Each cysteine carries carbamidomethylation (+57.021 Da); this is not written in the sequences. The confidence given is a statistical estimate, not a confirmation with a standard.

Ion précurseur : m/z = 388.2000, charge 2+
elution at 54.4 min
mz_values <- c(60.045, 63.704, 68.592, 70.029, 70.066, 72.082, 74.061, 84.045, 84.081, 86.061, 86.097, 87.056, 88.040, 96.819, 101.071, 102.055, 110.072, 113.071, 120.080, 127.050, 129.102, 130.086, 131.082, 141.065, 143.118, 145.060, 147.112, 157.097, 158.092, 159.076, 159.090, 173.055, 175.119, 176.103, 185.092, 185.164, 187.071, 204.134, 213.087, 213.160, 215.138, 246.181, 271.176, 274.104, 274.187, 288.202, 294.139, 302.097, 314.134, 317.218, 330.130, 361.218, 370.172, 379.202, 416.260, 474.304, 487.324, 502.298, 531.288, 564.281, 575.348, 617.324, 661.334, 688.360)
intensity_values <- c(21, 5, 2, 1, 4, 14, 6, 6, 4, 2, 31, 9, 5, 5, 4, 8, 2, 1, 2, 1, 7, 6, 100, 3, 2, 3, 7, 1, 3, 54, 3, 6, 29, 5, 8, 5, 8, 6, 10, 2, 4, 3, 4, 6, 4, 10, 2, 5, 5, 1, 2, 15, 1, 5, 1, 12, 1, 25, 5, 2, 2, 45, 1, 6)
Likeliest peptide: SADDVLR (confident, 99%)
Molecular formula: C31H54N10O13
Calculated mass: 774.3872 Da
Mass error: -2.2 ppm
Share of listed intensity explained: 66%
Cleavages seen: 5 of 6
Neutral mass: 774.385 Da
Fragment matches: 131.082: a2 | 159.076: b2 | 617.324: y5 | 86.097: Imm-L/I | 175.119: y1 | 502.298: y4 | 60.045: a1 | 72.082: Imm-V | 288.202: y2 | 187.071: internal AD | 274.104: b3 | 688.360: y6 | 88.040: Imm-D | 185.164: internal VL-CO | 302.097: internal ADD | 271.176: y2-NH3 | 141.065: b2-H2O | 158.092: y1-NH3 | 330.130: internal DDV | 213.160: internal VL

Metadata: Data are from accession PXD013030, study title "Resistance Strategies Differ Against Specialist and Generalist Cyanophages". Sample details: organism: Synechococcus; treatment: uninfected. Enzymatic digestion was performed using trypsin. The instrument in this experiment was Q Exactive; ions were fragmented by HCD.